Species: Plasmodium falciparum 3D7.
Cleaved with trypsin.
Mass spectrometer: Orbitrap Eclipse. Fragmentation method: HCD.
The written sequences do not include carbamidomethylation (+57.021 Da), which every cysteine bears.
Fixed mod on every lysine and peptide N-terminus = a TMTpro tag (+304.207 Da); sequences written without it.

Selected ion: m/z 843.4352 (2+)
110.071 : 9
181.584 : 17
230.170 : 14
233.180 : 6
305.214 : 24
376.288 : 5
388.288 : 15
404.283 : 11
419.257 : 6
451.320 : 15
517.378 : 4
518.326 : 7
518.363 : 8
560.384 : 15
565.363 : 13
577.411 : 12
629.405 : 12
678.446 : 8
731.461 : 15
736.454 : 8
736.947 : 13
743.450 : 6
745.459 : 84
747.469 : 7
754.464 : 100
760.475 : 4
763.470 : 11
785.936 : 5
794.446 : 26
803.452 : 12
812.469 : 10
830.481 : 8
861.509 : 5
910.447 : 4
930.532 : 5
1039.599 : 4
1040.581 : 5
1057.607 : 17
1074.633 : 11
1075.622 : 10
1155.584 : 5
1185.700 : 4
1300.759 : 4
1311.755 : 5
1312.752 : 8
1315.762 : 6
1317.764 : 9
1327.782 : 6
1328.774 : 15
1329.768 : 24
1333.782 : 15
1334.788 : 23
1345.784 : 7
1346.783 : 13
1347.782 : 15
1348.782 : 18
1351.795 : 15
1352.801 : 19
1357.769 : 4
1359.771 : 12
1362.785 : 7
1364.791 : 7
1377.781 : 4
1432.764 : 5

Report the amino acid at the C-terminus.
Lysine [K].

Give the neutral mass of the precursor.
That works out to 1684.856 Da: (m/z − 1.00728) × 2.

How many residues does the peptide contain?
8 amino acid residues.

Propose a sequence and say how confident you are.
VRS(ph)NS(ph)INK [99%]

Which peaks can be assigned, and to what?
intact tag 305.214
a1+ 376.288
b1+ 404.283
y1+ 451.320
b2+ 560.384
y2+ 565.363
b3-H3PO4+ 629.405
y3+ 678.446
b4-H3PO4+ 743.450
y4-H3PO4+ 747.469
prec-H3PO4++ 794.446
y5-H3PO4+ 861.509
b5-H3PO4+ 910.447

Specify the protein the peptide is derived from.
Uncharacterized protein (PF3D7_0530300, C0H4G8), residues 158 to 165.

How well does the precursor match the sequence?
Since the calculated m/z is 843.4353, the error works out to -0.1 ppm.

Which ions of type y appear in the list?
y1, y2 and y3.

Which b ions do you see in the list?
b1 and b2.